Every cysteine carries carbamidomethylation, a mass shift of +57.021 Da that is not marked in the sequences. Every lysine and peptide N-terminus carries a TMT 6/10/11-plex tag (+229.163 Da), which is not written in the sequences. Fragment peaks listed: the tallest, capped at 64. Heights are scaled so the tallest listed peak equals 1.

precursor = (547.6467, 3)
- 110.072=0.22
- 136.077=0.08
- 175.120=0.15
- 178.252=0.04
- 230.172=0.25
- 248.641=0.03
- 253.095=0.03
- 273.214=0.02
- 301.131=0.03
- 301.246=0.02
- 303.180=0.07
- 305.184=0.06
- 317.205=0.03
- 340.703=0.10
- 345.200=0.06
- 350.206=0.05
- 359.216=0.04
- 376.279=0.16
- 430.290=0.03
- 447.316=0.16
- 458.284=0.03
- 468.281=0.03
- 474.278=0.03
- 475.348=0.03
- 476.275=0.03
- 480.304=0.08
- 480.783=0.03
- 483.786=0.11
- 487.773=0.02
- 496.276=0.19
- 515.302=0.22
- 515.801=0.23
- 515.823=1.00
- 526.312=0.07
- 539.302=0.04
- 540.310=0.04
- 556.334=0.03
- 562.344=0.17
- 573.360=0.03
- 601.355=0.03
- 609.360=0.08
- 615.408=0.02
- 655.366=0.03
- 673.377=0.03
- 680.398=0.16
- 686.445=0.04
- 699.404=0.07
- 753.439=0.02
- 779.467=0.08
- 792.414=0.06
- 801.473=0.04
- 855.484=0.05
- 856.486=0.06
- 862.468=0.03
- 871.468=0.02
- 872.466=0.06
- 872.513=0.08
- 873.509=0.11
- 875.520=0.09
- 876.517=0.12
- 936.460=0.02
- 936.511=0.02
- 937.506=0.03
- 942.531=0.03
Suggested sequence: EHLAVYHDAK
Assignment confidence: near certain, 99%
Modifications: only the fixed ones
Formula: C69[13C]8H119N17[15N]2O20
Explained intensity: 37%
Backbone bonds with an ion: 9 of 9
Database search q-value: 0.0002
Protein match: Peptidase C14, ICE, catalytic subunit p20, active site (Dhaf_4147, B8FTR3)
Precursor neutral mass: 1639.918 Da
Interpreted peaks: 110.072: H immonium; 136.077: Y immonium; 230.172: whole tag; 248.641: b2++; 305.184: b3++; 340.703: b4++; 350.206: y4++; 359.216: b1; 376.279: y1; 430.290: y2-NH3; 447.316: y2; 468.281: a2; 496.276: b2; 562.344: y3; 609.360: b3; 680.398: b4; 699.404: y4; 779.467: b5; 862.468: y5; 942.531: b6

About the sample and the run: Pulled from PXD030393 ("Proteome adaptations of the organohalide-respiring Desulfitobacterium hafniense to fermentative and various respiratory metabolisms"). organism=Desulfitobacterium hafniense DCB-2. Recorded for this sample: strain: DCB-2; material: cells; extract: OFF-Gel peptide fraction; fraction: 07. Proteins were digested with trypsin. Acquisition: HCD on Orbitrap Fusion Lumos.